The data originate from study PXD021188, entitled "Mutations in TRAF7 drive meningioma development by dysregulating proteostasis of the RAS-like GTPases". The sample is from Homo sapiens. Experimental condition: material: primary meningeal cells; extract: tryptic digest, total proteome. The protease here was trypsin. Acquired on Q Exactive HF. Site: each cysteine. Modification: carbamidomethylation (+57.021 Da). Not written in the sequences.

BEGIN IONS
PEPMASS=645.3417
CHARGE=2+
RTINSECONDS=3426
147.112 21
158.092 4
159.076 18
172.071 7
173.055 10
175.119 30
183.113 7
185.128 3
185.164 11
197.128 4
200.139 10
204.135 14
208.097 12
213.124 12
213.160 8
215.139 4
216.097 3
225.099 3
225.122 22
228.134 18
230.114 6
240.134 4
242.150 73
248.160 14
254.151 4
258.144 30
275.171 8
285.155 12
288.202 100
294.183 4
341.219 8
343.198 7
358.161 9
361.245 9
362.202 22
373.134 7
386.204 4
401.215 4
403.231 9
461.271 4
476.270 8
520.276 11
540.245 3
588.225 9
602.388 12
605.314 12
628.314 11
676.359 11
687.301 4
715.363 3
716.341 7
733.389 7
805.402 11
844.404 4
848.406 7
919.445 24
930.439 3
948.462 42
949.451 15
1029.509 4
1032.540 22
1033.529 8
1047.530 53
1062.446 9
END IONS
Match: TGVLNENTVSAGK
P(correct): 0.99
Chemical formula: C53H92N16O21
Matched intensity: 20%
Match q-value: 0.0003
Taxon: Homo sapiens
Observed mass: 1288.669 Da
Order taken from the database: T1-G2, N7-T8
Assigned peaks: 147.112 y1, 159.076 b2, 204.135 y2, 216.097 internal SAG, 240.134 b3-H2O, 258.144 b3, 275.171 y3, 362.202 y4, 461.271 y5, 676.359 y7, 805.402 y8, 919.445 y9
Probably co-isolated: LQVSQQEDITK (2+), giving 242.150 b2, 248.160 y2, 341.219 b3, 361.245 y3, 476.270 y4, 605.314 y5, 948.462 y8, 1047.530 y9